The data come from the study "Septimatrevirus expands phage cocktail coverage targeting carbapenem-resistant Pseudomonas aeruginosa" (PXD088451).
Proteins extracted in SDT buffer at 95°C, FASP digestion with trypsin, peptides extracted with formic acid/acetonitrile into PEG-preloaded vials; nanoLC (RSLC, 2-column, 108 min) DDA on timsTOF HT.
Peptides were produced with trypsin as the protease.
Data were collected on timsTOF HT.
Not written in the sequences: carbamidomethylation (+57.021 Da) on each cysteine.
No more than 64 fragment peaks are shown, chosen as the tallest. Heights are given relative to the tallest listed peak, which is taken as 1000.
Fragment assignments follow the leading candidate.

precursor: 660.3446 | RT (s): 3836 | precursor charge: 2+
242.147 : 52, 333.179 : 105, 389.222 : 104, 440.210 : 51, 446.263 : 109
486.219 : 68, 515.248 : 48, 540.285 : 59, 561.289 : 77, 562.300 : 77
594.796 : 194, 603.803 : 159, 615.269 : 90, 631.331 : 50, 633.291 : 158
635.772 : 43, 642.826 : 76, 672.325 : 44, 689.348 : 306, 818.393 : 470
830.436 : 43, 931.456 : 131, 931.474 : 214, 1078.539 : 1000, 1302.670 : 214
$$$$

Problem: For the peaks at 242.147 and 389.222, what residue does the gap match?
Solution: For a gap of 147.075, the match is phenylalanine (F), with residue mass 147.068.

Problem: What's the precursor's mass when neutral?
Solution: Applying (m/z − 1.00728) × 2 yields 1318.675 Da.

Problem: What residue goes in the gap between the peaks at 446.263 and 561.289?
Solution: That is a gap of 115.026, so it matches aspartate (D) (residue mass 115.027).

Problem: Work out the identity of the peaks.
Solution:
- b(2), 242.147
- y(3), 333.179
- b(3), 389.222
- y(4), 446.263
- LEQD internal, 486.219
- y(5), 561.289
- y(10)-H2O²⁺, 594.796
- y(10)²⁺, 603.803
- y(6)-NH3, 672.325
- y(6), 689.348
- y(7), 818.393
- y(8), 931.474
- y(9), 1078.539

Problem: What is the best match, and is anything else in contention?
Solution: LQFLEQDIEGK
Conf.: 0.99

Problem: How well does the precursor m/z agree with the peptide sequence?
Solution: Taking 660.3457 as the calculated m/z, the error equals -1.7 ppm.